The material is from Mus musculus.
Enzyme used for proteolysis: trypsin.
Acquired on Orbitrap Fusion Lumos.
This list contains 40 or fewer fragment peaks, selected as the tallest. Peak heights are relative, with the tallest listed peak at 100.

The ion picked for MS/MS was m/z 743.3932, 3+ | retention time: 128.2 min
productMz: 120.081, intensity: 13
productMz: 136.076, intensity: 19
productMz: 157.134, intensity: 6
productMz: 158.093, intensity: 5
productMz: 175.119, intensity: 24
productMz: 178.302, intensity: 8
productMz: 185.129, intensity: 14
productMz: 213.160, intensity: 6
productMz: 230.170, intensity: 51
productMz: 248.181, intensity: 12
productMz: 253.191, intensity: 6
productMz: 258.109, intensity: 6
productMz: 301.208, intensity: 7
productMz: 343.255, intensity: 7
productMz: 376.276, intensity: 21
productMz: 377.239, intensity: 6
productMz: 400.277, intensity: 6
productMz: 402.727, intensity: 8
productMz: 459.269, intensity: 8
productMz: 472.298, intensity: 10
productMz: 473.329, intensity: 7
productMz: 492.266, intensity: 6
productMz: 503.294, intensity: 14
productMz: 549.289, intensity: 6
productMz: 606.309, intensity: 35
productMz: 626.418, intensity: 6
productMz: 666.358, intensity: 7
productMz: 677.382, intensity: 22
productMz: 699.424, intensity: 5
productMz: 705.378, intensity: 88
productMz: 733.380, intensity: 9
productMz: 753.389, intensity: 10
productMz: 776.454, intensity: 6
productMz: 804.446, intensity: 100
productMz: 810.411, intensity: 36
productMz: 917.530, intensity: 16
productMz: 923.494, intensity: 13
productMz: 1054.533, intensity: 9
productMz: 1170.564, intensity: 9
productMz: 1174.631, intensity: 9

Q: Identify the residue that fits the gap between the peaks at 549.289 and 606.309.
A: It works out to 57.020, which fits glycine (G) (residue mass 57.021).

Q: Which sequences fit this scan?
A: [+229.1629]-FDGGVVIAADMLGSYGSLAR (99%)

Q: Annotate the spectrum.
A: b6 (804.446), b5 (705.378), tag ion (230.170), y8 (810.411), b4 (606.309), y1 (175.119), a5 (677.382), Imm-Y (136.076), b7 (917.530), y5 (503.294), IA internal (185.129), Imm-F (120.081), y9 (923.494), y7 (753.389), y10 (1054.533), b10 (1174.631), y6 (666.358), b3 (549.289), b2 (492.266), b1 (377.239), IA-CO internal (157.134), a6 (776.454), VI internal (213.160), AAD internal (258.109), y1-NH3 (158.093)

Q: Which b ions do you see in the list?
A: b1, b2, b3, b4, b5, b6, b7 and b10.

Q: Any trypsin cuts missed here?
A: There are none.

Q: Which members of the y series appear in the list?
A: y1, y5, y6, y7, y8, y9 and y10.